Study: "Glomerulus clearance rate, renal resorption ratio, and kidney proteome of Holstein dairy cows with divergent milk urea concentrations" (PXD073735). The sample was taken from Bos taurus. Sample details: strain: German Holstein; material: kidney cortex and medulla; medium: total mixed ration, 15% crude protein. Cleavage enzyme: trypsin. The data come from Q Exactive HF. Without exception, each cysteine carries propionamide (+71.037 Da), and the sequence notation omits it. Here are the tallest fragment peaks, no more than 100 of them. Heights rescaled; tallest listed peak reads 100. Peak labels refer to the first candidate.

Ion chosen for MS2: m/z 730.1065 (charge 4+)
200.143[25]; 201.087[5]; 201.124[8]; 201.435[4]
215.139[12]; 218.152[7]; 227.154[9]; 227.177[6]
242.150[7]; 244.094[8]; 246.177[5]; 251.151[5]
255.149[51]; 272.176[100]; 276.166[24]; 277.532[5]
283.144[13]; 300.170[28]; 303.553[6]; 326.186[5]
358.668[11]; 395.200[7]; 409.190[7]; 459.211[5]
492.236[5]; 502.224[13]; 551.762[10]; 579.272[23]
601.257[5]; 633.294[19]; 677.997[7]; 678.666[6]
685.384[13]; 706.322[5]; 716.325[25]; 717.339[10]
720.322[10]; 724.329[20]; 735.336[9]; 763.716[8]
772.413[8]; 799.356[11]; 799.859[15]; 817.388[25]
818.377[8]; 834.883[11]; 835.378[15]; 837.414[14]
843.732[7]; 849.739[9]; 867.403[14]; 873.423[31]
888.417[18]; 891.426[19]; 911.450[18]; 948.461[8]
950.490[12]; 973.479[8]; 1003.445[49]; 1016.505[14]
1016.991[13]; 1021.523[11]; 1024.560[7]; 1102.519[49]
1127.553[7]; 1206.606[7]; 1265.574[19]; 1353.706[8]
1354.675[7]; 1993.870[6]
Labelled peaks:
mz,ion
201.087,internal AE
227.177,internal II
242.150,internal IAG
251.151,internal HI
272.176,a2
276.166,y2
300.170,b2
358.668,y6^2+
395.200,internal TGVH
409.190,y7^2+
492.236,y4
502.224,y9^2+
551.762,y10^2+
579.272,y5
633.294,y11^2+
677.997,y19^3+
716.325,y6
735.336,y13^2+
763.716,y22^3+
799.356,y15^2+
799.859,y15^2+ iso1
817.388,y7
834.883,y16^2+
835.378,y16^2+ iso1
849.739,y24^3+
873.423,y25^3+
888.417,y8
891.426,y17^2+
1003.445,y9
1016.505,y19^2+
1102.519,y10
1265.574,y11
Assignment: WLAEETGVHIIAGAGFYVDATHSSETR
P(correct): 0.99
Modified residues: none | Chemical formula: C130H193N35O42 | Mass error: -2.5 ppm | Intensity explained: 61% | Bonds covered: 17 of 26 | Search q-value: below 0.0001 | Source protein: N-acetyltaurine hydrolase (PTER, A6QLJ8) | Organism: Bos taurus | Measured neutral mass: 2916.397 Da